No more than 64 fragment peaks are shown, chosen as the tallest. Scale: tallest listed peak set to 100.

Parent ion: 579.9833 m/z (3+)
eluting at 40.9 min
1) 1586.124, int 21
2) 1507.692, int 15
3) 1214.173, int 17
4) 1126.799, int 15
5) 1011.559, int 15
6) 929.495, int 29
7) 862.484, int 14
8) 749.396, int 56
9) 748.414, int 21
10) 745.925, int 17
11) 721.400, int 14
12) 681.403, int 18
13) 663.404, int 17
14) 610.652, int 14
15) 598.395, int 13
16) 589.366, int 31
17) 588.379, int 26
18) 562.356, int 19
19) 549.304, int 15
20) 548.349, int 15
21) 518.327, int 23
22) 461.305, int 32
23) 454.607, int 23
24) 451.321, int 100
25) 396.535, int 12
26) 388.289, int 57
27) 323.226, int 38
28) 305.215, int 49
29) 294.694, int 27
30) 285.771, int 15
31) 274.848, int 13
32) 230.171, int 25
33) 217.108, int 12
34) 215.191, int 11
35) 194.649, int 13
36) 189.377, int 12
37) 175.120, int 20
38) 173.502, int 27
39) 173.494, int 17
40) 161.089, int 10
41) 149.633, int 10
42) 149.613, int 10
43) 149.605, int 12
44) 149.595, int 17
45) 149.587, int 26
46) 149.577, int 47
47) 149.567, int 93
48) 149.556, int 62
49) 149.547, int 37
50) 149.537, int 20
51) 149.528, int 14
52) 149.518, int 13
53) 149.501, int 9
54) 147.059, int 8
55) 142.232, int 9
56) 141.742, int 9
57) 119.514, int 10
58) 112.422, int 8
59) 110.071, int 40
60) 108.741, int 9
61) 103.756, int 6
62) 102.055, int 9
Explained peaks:
mz,ion
451.321,y1
588.379,y2
294.694,y2++
748.414,y3
461.305,b2
518.327,b3
589.366,b4
749.396,b5
862.484,b6
721.400,a5
110.071,immonium H
305.215,cleaved tag
Possible identities:
1. (+304.21)-GVGAC(+57.02)IQC(+57.02)HK(+304.21) 99%
Theoretical neutral mass: 1736.9311 Da; Intensity explained: 31%; Cleavages seen: 8 of 9; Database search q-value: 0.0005; Species: Mus musculus; Measured neutral mass: 1736.928 Da

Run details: Sample origin: Mus musculus. Cells lysed in 2% SDS/TCEP buffer with protease and phosphatase inhibitors, boiled, clarified; protein digested and analysed by LC-MS/MS on an Orbitrap Fusion, likely isobaric-labelled multiplexes with peptide fractions. Protease used: trypsin. Mass spectrometer Orbitrap Fusion, fragmentation HCD.